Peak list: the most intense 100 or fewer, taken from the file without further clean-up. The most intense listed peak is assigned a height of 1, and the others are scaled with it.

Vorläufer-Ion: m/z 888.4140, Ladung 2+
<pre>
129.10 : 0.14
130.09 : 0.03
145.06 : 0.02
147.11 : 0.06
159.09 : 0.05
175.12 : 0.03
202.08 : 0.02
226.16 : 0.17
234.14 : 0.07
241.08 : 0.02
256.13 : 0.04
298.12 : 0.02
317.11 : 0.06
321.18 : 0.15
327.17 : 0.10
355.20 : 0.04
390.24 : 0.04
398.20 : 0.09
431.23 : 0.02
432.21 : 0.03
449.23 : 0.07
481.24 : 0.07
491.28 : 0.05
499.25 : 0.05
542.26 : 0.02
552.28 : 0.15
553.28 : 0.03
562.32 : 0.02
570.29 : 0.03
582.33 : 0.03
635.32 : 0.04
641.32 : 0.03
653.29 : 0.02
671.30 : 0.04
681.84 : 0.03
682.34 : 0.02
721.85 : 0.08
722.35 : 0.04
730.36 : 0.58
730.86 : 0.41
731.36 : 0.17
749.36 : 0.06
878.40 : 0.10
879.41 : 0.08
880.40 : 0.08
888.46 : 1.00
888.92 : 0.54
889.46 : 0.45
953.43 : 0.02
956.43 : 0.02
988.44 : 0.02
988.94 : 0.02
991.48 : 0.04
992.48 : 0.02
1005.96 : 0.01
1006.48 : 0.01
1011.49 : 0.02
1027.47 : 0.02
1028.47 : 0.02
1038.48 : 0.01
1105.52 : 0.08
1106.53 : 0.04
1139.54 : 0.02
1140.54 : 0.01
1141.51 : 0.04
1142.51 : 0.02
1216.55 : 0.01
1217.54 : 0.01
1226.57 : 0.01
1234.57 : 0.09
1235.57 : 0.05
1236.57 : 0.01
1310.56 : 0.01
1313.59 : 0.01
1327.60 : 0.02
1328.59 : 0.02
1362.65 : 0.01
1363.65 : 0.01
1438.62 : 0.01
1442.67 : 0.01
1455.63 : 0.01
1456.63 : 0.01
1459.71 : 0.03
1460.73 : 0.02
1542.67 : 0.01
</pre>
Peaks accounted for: y1 +K (147.11); y2 +S (234.14); y3 +S (321.18); y4 +Q (449.23); y5 +W (635.32); y6 +N (749.36); y7 +E (878.40); y8 +I (991.48); y9 +N (1105.52); y10 +E (1234.57); y11 +K (1362.65); y11++ (681.84); y12 +P (1459.71); y12++ (730.36); b2 +SG (145.06); b3 +G (202.08); b4 +D (317.11); b6 +PK (542.26); b7 +E (671.30); b10 +NIE (1027.47); b11 +N (1141.51); b12 +W (1327.60); b14 +QS (1542.67); y1-H2O (129.10); y1-NH3 (130.09); y4-H2O (431.23); y4-NH3 (432.21); y10-H2O (1216.55); y10-NH3 (1217.54); y12-NH3++ (721.85); b7-H2O (653.29); b12-NH3 (1310.56); b13-NH3 (1438.62); int PK (226.16); int PKE (355.20); int GDPK (398.20); int PKENI (582.33); W immonium (159.09); y11++ M+1 (682.34); y12-NH3++ M+1 (722.35); y12++ M+1 (730.86); y12++ M+2 (731.36); y7 M+1 (879.41); y7 M+2 (880.40); b10 M+1 (1028.47); y9 M+1 (1106.53); b11 M+1 (1142.51); y10 M+1 (1235.57); b12 M+1 (1328.59); y11 M+1 (1363.65); y12 M+1 (1460.73)
ID: SGGDPKENIENWQSSK - very high
Modified residues: none | Monoisotopic mass: 1774.8122 Da | Precursor error: +0.7 ppm | Intensity explained: 54% | Protein match: Pre-mRNA cleavage complex 2 protein Pcf11 (Pcf11, G3X9Z4) | Position in protein: 578-593 | Organism: Mus musculus | Measured neutral mass: 1774.813 Da | Order not shown by the fragments: S1-G2

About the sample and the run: Derived from Mus musculus. Sample conditions: material: nuclear extract; extract: GFP-trap immunoprecipitate. The digesting enzyme was trypsin. Measured on Q Exactive HF-X (HCD).